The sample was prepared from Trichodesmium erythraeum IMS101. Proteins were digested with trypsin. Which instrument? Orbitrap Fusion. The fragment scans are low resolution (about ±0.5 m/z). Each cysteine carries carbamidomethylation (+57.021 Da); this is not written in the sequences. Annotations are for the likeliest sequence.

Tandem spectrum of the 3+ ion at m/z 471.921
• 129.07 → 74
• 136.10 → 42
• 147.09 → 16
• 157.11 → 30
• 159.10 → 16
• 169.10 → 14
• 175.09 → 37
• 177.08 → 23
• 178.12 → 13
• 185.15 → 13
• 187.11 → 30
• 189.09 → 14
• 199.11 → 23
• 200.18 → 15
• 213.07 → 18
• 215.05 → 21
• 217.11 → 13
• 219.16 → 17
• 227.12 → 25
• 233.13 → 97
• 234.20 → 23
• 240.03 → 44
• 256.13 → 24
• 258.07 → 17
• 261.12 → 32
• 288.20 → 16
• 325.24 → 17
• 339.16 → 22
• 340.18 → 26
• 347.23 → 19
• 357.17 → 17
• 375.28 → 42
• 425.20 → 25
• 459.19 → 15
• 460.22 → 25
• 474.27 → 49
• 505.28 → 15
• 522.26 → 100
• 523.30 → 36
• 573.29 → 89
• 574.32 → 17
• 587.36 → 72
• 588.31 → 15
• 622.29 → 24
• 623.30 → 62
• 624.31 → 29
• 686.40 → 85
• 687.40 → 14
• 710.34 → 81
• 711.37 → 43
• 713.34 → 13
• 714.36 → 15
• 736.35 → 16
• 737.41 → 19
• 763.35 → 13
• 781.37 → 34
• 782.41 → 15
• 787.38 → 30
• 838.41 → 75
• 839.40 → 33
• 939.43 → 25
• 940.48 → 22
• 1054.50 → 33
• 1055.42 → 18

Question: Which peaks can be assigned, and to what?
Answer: 157.11 -> y1-18; 175.09 -> y1; 213.07 -> y3^2+; 233.13 -> a2; 261.12 -> b2; 288.20 -> y2; 425.20 -> y3; 505.28 -> y4-17; 522.26 -> y4; 523.30 -> y4 M+1; 623.30 -> y5; 624.31 -> y5 M+1; 710.34 -> y6; 711.37 -> y6 M+1; 763.35 -> y7-18 or a8; 781.37 -> y7; 782.41 -> y7 M+1; 838.41 -> y8; 839.40 -> y8 M+1; 939.43 -> y9; 1054.50 -> y10; 1055.42 -> y10 M+1

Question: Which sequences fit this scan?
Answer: {"LFVDTGASTPHLR": "99%"}

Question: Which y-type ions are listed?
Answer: y1, y2, y3, y4, y5, y6, y7, y8, y9 and y10.

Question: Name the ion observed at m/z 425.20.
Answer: mz=425.20; ion=y3; description=the last 3 residues (HLR), charge 1+

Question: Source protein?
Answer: Uncharacterized protein (Tery_2373, Q112I1), residues 299 to 311.

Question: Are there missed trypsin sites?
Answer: None.